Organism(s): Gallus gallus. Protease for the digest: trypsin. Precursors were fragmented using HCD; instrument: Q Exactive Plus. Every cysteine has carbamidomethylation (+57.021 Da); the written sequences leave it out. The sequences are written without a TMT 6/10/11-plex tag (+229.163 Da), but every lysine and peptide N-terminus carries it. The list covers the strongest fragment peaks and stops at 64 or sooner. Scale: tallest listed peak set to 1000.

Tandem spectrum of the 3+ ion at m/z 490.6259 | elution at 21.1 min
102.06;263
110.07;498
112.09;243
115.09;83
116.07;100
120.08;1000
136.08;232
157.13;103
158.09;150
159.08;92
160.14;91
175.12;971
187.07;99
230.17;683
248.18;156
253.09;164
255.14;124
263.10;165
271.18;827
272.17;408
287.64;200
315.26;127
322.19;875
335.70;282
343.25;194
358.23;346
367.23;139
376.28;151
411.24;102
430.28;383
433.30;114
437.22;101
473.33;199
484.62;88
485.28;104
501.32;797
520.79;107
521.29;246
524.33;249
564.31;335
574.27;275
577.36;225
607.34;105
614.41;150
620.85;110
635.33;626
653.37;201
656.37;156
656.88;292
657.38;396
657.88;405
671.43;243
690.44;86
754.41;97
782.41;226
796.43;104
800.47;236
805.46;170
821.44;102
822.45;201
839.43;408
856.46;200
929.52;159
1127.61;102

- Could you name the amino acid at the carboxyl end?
  It is arginine (R).

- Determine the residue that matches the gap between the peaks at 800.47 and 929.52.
  Observed 129.05, residue mass 129.04, matched to glutamate (E).

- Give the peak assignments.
  102.06	immonium E
112.09	immonium R-17
158.09	y1-17
159.08	int(SA)
175.12	y1
187.07	int(GE)
230.17	whole tag
255.14	y2-17
271.18	y4(2+)
272.17	y2
315.26	a1
335.70	y5(2+)
343.25	b1
411.24	y3-17
430.28	b2
473.33	a3
484.62	prec-18(3+)
485.28	y8(2+)
501.32	b3
520.79	y9(2+)
524.33	y4-17
564.31	y10(2+)
614.41	b4
653.37	y5-17
671.43	b5
782.41	y6-17
800.47	b6
839.43	y7-17
856.46	y7
929.52	b7
1127.61	y10

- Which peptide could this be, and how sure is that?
  ISAIGEELRPR
Chance of being right: 99%
Other possibilities: none close

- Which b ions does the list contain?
  b1, b2, b3, b4, b5, b6 and b7.

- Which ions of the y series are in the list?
  y1, y2, y4, y5, y7, y8, y9 and y10.

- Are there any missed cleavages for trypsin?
  No missed cleavages.

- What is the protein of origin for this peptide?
  Huntingtin-interacting protein 1 (HIP1, A0A8V1AKR3), residues 777 to 787.